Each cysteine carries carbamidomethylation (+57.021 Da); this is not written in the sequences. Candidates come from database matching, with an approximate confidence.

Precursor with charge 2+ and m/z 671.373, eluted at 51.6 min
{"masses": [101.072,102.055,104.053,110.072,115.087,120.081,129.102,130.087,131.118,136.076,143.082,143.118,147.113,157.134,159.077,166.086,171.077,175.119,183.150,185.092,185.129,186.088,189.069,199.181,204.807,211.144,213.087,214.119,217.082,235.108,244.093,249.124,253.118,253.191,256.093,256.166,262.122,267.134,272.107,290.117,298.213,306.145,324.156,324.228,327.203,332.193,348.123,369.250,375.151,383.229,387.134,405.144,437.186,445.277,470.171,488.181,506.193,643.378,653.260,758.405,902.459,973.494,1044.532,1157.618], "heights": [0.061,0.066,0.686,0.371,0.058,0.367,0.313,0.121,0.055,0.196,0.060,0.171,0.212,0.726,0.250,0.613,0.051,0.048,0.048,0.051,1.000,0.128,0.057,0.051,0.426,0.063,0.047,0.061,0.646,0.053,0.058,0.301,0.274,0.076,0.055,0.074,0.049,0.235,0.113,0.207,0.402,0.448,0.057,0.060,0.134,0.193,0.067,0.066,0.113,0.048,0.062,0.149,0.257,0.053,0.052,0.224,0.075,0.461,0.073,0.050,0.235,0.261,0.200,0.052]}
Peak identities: 185.129 = b2, 157.134 = a2, 643.378 = y6, 298.213 = b3, 129.102 = y1-H2O, 973.494 = y10, 902.459 = y9, 147.113 = y1, 1044.532 = y11, 332.193 = y3, 130.087 = y1-NH3, 256.166 = LAA internal, 369.250 = b4, 445.277 = y4, 1157.618 = y12, 758.405 = y7, 383.229 = PTIA internal
What it could be:
#1 ALLAAGSDPTIANK (confident, 99%)
Modified residues: none | Molecular formula: C58H100N16O20 | Theoretical neutral mass: 1340.7300 Da | Explained intensity: 36% | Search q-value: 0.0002 | Measured neutral mass: 1340.731 Da

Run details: Digestion of the proteins employed trypsin. Acquisition was done on Q Exactive.